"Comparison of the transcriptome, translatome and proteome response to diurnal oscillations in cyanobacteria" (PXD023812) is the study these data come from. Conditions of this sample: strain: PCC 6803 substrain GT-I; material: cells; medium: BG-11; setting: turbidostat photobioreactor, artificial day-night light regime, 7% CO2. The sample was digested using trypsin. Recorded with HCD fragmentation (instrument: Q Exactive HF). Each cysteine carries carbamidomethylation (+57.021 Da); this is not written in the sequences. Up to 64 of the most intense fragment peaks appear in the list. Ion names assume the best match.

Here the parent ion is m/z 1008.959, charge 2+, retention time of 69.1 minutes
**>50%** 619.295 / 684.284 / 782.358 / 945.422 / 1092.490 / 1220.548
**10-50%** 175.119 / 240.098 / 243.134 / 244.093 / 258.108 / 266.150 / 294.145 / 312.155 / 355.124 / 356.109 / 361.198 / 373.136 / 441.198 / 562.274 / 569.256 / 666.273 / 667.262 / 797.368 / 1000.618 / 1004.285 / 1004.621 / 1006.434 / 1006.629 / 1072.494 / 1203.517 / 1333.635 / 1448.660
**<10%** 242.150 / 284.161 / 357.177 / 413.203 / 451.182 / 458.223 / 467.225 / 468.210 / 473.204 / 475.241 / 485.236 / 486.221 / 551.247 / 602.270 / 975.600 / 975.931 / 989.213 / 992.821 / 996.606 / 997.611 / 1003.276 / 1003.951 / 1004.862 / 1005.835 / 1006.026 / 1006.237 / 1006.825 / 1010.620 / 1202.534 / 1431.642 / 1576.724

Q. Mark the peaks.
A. 1092.490 = y8; 782.358 = y6; 945.422 = y7; 684.284 = b6; 619.295 = y5; 1220.548 = y9; 441.198 = b4; 1448.660 = y11; 1072.494 = b9; 1333.635 = y10; 312.155 = b3; 243.134 = internal-LE; 569.256 = b5; 797.368 = b7; 666.273 = b6-H2O; 244.093 = internal-QD; 355.124 = internal-EQD-H2O; 373.136 = internal-EQD; 175.119 = y1; 562.274 = y4; 361.198 = y2; 258.108 = internal-EQ; 294.145 = b3-H2O; 240.098 = internal-EQ-H2O; 1203.517 = y9-NH3; 667.262 = b6-NH3; 357.177 = internal-QDL; 475.241 = y3; 1576.724 = y12; 242.150 = internal-LQ; 485.236 = internal-QDLQ; 413.203 = a4; 551.247 = b5-H2O; 458.223 = internal-SLEQ; 284.161 = a3; 602.270 = y5-NH3; 1431.642 = y11-NH3; 486.221 = internal-LEQD; 1202.534 = y9-H2O

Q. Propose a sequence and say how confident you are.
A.
1) [Gln->pyro-Glu]-QSLEQDLQFYYGSNWR (high)

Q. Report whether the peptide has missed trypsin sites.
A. Zero.

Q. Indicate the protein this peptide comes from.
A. Heme oxygenase 1 (pbsA1, P72849), residues 78 to 93.

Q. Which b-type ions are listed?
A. b3, b4, b5, b6, b7 and b9.

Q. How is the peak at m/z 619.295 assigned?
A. The ion at m/z 619.295 is y5, corresponding to the last 5 residues (GSNWR), charge 1+.